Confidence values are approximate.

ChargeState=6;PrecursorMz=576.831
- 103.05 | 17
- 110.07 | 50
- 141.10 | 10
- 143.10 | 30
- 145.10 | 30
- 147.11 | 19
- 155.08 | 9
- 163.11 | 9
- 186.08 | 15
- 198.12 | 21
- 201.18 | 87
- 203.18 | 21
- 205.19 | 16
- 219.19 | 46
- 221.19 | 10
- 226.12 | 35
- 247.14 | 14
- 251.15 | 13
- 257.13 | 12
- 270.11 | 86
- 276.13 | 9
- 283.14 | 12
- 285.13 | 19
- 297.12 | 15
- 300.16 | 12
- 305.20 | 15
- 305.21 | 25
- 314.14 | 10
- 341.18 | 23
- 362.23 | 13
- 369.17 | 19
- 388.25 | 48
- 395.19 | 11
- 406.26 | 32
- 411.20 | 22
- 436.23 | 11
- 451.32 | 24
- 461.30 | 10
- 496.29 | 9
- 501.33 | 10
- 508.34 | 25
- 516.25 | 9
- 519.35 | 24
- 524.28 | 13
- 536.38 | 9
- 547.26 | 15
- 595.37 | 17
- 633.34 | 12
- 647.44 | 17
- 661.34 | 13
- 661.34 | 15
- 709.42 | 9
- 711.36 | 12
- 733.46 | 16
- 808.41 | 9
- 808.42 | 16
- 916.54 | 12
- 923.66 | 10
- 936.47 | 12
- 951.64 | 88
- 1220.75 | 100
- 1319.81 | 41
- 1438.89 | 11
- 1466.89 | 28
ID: (+304.21)-TLK(+304.21)PGDVFVFPQGQLHFQVNSGK(+304.21)
Match confidence: 0.90
Could also be: -
Modifications: an iTRAQ 8-plex tag on the N-terminus, an iTRAQ 8-plex tag on K3 and an iTRAQ 8-plex tag on K23
Elemental formula: C139[13C]21H251N40[15N]3O41
Explained intensity: 42%
Bond coverage: 10 of 22
Measured neutral mass: 3454.942 Da
Order not fixed by the main ion series: P4-D6, V9-V19
Labelled peaks:
- 103.05 | 17 ?
- 110.07 | 50 ?
- 141.10 | 10 ?
- 143.10 | 30 ?
- 145.10 | 30 ?
- 147.11 | 19 ?
- 155.08 | 9 ?
- 163.11 | 9 ?
- 186.08 | 15 ?
- 198.12 | 21 ?
- 201.18 | 87 ?
- 203.18 | 21 ?
- 205.19 | 16 ?
- 219.19 | 46 ?
- 221.19 | 10 ?
- 226.12 | 35 ?
- 247.14 | 14 ?
- 251.15 | 13 ?
- 257.13 | 12 ?
- 270.11 | 86 int PGD
- 276.13 | 9 ?
- 283.14 | 12 int PQG
- 285.13 | 19 ?
- 297.12 | 15 ?
- 300.16 | 12 ?
- 305.20 | 15 ?
- 305.21 | 25 ?
- 314.14 | 10 int QGQ
- 341.18 | 23 ?
- 362.23 | 13 ?
- 369.17 | 19 int PGDV
- 388.25 | 48 ?
- 395.19 | 11 ?
- 406.26 | 32 b1
- 411.20 | 22 int PQGQ
- 436.23 | 11 int GQLH
- 451.32 | 24 y1
- 461.30 | 10 ?
- 496.29 | 9 ?
- 501.33 | 10 b2-H2O
- 508.34 | 25 y2
- 516.25 | 9 ?
- 519.35 | 24 b2
- 524.28 | 13 int PQGQL
- 536.38 | 9 ?
- 547.26 | 15 ?
- 595.37 | 17 y3
- 633.34 | 12 ?
- 647.44 | 17 ?
- 661.34 | 13 int PQGQLH
- 661.34 | 15 ?
- 709.42 | 9 y4
- 711.36 | 12 ?
- 733.46 | 16 ?
- 808.41 | 9 ?
- 808.42 | 16 ?
- 916.54 | 12 ?
- 923.66 | 10 a3
- 936.47 | 12 ?
- 951.64 | 88 b3
- 1220.75 | 100 b6
- 1319.81 | 41 b7
- 1438.89 | 11 a8
- 1466.89 | 28 b8

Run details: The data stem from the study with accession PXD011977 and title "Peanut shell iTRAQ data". Sample species: Arachis hypogaea. Experimental condition: run type: fraction series; material: shell; extract: high-pH reversed-phase peptide fraction; itraq channels: mixed treatment conditions. The proteins were cleaved with trypsin. Mass spectrometer used: TripleTOF 5600.